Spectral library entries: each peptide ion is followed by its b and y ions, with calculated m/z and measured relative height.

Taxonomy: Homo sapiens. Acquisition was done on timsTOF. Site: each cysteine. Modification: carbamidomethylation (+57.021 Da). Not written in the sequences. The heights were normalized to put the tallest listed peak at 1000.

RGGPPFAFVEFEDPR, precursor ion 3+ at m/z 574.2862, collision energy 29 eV
[1109.526,268] "y9" | [1058.542,122] "b10" | [1038.489,315] "y8" | [929.499,256] "b9" | [891.421,268] "y7"
[830.431,272] "b8" | [792.352,331] "y6" | [725.344,228] "b13^2+" | [683.362,1000] "b7" | [663.310,264] "y5"
[612.325,331] "b6" | [603.309,394] "b11^2+" | [529.775,323] "b10^2+" | [516.241,358] "y4" | [387.199,370] "y3"
[272.172,614] "y2"

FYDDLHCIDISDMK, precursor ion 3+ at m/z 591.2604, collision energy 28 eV
[1118.497,268] "y9" | [1064.451,276] "b8" | [981.438,173] "y8" | [821.407,350] "y7" | [813.334,448] "b13^2+"
[812.853,724] "y13^2+" | [791.336,235] "b6" | [731.321,1000] "y12^2+" | [708.323,403] "y6" | [673.808,584] "y11^2+"
[616.294,428] "y10^2+" | [593.296,230] "y5" | [590.242,144] "b9^2+" | [559.752,522] "y9^2+" | [541.193,226] "b4"
[491.223,399] "y8^2+" | [480.212,206] "y4" | [426.166,444] "b3" | [311.139,428] "b2" | [278.153,198] "y2"

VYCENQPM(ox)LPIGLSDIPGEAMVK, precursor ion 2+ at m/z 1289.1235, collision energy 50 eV
[1531.728,620] "b13" | [1426.761,1000] "y14" | [1216.624,370] "y12" | [1151.486,520] "b9" | [1046.519,740] "y10"
[844.460,730] "y8" | [794.314,400] "b6" | [731.376,440] "y7" | [634.323,750] "y6" | [448.259,270] "y4"

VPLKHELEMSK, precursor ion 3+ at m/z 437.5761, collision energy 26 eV
[1001.508,215] "y8" | [873.413,766] "y7" | [817.493,500] "b7" | [736.355,810] "y6" | [607.312,842] "y5"
[606.326,994] "y10^2+" | [575.366,316] "b5" | [557.800,690] "y9^2+" | [501.258,886] "y8^2+" | [494.228,234] "y4"
[438.307,696] "b4" | [437.210,899] "y7^2+" | [409.250,1000] "b7^2+" | [365.185,424] "y3" | [234.145,703] "y2"

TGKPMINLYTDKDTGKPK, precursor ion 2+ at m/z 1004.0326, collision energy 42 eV
[1234.614,676] "b11" | [1152.589,1000] "y10" | [989.526,784] "y9" | [855.476,676] "b8" | [773.452,274] "y7"
[530.330,853] "y5" | [515.265,931] "b5"

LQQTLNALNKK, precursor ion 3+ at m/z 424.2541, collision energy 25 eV
[800.499,1000] "y7" | [698.383,387] "b6" | [687.415,407] "y6" | [584.340,453] "b5" | [573.372,280] "y5"
[515.306,687] "y9^2+" | [502.335,540] "y4" | [471.256,727] "b4" | [389.251,727] "y3"

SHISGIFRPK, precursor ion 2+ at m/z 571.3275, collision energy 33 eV
[917.557,771] "y8" | [804.473,1000] "y7" | [717.441,395] "y6" | [660.419,133] "y5" | [595.320,224] "b6"
[547.335,189] "y4" | [400.267,195] "y3" | [338.182,632] "b3" | [225.098,251] "b2"

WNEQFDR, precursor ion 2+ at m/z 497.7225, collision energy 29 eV
[820.326,278] "b6" | [808.358,971] "y6" | [705.299,76] "b5" | [694.315,120] "y5" | [565.273,1000] "y4"
[437.214,549] "y3" | [430.172,158] "b3" | [301.130,322] "b2" | [290.146,378] "y2"

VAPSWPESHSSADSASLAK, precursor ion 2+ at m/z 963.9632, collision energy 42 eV
[1386.650,597] "y14" | [1351.591,243] "b13" | [991.463,1000] "b9" | [936.463,292] "y10" | [489.303,507] "y5"

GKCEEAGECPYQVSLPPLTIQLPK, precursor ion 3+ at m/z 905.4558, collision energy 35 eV
[1206.746,539] "y11" | [1119.714,141] "y10" | [1021.371,548] "b9" | [1006.630,558] "y9" | [909.577,267] "y8"
[861.341,369] "b8" | [854.869,384] "b15^2+" | [798.327,660] "b14^2+" | [754.811,325] "b13^2+" | [732.298,233] "b7"
[705.277,384] "b12^2+" | [675.277,209] "b6" | [604.240,291] "b5" | [598.392,146] "y5" | [560.360,1000] "y10^2+"
[503.818,408] "y9^2+" | [475.197,286] "b4"

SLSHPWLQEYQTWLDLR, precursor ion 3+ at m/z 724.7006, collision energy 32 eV
[1369.654,226] "b11" | [1241.595,260] "b10" | [1223.605,247] "y9" | [1094.563,297] "y8" | [1078.532,243] "b9"
[949.489,101] "b8" | [931.500,834] "y7" | [874.444,469] "y13^2+" | [828.894,193] "b13^2+" | [821.430,530] "b7"
[803.441,547] "y6" | [735.854,773] "b12^2+" | [708.346,101] "b6" | [702.393,625] "y5" | [685.330,395] "b11^2+"
[676.336,267] "y10^2+" | [621.301,213] "b10^2+" | [612.306,223] "y9^2+" | [547.785,203] "y8^2+" | [539.769,912] "b9^2+"
[516.314,1000] "y4" | [475.248,375] "b8^2+" | [425.214,206] "b4" | [411.219,432] "b7^2+" | [403.230,970] "y3"
[402.224,209] "y6^2+" | [288.203,473] "y2"

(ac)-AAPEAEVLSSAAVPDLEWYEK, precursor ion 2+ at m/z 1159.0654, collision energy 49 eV
[1494.711,105] "y13" | [1407.679,135] "y12" | [1320.647,167] "y11" | [1249.610,225] "y10" | [1238.626,273] "b13"
[1178.573,142] "y9" | [1139.558,244] "b12" | [1079.504,375] "y8" | [1068.521,284] "b11" | [910.452,135] "b9"
[867.425,364] "y6" | [823.420,542] "b8" | [754.341,324] "y5" | [710.336,1000] "b7" | [625.298,135] "y4"
[611.267,265] "b6" | [482.225,349] "b5" | [439.219,167] "y3" | [411.187,258] "b4"

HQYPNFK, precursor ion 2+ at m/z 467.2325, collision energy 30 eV
[796.399,154] "y6" | [787.352,136] "b6" | [668.340,547] "y5" | [640.284,615] "b5" | [505.277,254] "y4"
[429.188,1000] "b3" | [408.224,254] "y3" | [294.181,266] "y2" | [266.125,970] "b2"